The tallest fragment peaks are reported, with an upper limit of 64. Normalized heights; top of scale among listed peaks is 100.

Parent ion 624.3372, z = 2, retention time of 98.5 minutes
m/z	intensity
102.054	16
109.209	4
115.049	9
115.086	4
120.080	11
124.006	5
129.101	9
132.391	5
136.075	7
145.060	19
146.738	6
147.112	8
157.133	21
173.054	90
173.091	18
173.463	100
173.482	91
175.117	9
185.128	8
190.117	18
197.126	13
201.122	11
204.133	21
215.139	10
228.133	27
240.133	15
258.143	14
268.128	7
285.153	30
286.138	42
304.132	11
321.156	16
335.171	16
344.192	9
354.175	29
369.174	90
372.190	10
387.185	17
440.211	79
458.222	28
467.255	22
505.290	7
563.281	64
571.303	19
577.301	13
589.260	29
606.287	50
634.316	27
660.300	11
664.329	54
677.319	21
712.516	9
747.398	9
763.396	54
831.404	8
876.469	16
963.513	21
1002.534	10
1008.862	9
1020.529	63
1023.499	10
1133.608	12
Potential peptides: {"[+43.0058]-ALGSLVSLEMGK": "80%"}
Interpreted peaks:
102.054	imm. E
115.049	b1
129.101	y1-H2O
147.112	y1
204.133	y2
228.133	b2
240.133	internal LGS-H2O
258.143	internal LGS
285.153	b3
335.171	y3
344.192	a4
354.175	b4-H2O
372.190	b4
467.255	b5-H2O
577.301	y5
664.329	y6
763.396	y7
876.469	y8
963.513	y9
1002.534	y10-H2O
1020.529	y10
1133.608	y11

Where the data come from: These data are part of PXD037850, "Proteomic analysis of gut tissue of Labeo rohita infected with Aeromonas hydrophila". Organism: Labeo rohita. Sample details: material: intestine tissue; treatment: vehicle (PBS injection); time: 48 hours post infection. Protease: trypsin. The spectra come from Orbitrap Fusion, and fragmentation was by HCD.